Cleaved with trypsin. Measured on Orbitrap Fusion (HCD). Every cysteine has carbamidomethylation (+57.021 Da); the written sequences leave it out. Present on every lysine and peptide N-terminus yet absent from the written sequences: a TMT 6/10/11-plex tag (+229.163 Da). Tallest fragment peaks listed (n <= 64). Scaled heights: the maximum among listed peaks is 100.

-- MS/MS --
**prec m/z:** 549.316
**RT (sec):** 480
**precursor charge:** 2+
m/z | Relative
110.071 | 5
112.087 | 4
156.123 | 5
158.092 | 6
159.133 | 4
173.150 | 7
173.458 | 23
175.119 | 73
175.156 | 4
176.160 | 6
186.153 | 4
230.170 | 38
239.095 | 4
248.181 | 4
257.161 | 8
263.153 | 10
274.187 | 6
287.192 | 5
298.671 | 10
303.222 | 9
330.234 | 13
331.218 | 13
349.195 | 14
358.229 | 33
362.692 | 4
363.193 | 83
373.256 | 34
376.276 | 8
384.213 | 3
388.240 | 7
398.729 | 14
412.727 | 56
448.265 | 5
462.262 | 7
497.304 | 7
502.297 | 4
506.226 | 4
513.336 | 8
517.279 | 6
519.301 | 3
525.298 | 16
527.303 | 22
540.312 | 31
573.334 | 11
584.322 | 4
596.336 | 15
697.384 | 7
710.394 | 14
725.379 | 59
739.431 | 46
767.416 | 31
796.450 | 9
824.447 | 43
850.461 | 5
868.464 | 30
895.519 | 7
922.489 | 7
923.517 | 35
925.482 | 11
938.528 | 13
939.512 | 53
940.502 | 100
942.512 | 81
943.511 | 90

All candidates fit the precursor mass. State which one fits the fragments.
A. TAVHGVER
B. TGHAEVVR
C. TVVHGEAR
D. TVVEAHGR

Candidate B. In terms of matched b and y ions, the counts are 6 for A, 19 for B, 6 for C and 6 for D.

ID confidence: near certain
Ions assigned: 175.119 = y1+, 274.187 = y2+, 373.256 = y3+, 502.297 = y4+, 573.334 = y5+, 710.394 = y6+, 767.416 = y7+, 384.213 = y7++, 331.218 = b1+, 388.240 = b2+, 525.298 = b3+, 596.336 = b4+, 298.671 = b4++, 725.379 = b5+, 363.193 = b5++, 824.447 = b6+, 412.727 = b6++, 923.517 = b7+, 462.262 = b7++, 158.092 = y1-NH3+, 257.161 = y2-NH3+, 303.222 = a1+, 497.304 = a3+, 697.384 = a5+, 796.450 = a6+, 895.519 = a7+, 540.312 = parent-H2O++, 110.071 = immonium H, 112.087 = immonium R-NH3, 230.170 = tag ion